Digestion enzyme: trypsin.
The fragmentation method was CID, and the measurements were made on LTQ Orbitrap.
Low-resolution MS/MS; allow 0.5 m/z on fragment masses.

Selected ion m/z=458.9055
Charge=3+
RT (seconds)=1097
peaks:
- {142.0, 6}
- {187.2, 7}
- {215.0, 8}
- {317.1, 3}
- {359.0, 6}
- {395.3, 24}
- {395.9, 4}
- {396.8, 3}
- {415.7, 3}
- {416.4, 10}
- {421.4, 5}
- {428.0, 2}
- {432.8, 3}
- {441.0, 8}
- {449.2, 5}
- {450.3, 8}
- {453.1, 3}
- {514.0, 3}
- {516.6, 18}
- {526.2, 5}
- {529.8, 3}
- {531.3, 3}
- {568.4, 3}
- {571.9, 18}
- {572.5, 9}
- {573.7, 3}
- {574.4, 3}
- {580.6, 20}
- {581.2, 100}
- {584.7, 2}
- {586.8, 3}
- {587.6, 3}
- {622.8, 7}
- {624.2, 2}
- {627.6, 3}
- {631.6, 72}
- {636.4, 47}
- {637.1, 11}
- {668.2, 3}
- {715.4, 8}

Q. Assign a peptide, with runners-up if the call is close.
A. LTEAEDKAAEGIK, near certain, 99%

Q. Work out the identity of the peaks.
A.
a2 187.2
b2 215.0
y3 317.1
y8 2+ 416.4
y10 2+ 516.6
b10 2+ 529.8
y11-H2O 2+ 571.9
y11 2+ 581.2
y12 2+ 631.6